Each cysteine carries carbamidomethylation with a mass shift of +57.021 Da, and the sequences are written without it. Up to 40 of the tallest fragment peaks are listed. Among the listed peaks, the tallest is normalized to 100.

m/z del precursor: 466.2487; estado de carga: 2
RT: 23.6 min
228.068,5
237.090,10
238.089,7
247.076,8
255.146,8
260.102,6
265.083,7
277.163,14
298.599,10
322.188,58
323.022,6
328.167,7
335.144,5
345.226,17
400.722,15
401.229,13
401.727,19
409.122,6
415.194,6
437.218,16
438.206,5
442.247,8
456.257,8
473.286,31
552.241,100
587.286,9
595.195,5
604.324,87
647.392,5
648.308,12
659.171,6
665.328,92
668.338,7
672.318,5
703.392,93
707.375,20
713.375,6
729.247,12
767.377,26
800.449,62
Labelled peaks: y3 = 345.23; y4 = 473.29; y5 = 604.32; y6 = 703.39; y7 = 800.45; y7^2 = 400.72; b3 = 328.17; y4-NH3 = 456.26; y5-NH3 = 587.29
Possible peptides:
  MPVMQAVR - 0.99
Modifications: none
Monoisotopic mass: 930.4779 Da
Mass error: +5.3 ppm
Intensity explained: 39%
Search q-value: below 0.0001
Source protein: Phosphoribosylformylglycinamidine synthase subunit PurQ (purQ, Q57DR5)
Species: Brucella abortus

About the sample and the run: The sample was obtained from Brucella abortus. The study characterises Mpc, a lipid transport complex with homology to the Mla and Pqi systems, in Brucella abortus, looking at its roles in envelope stress tolerance, macrophage survival and outer membrane vesicle lipid composition. This proteomics dataset is a Strep-tag pull-down of MpcA from a strain carrying chromosomal MpcA-StrepTag, used to identify its interaction partners. Sample details: material: cell lysate; extract: Strep-tag affinity pull-down of MpcA (MagStrep XT beads). The protease used was trypsin. Instrument = timsTOF Pro.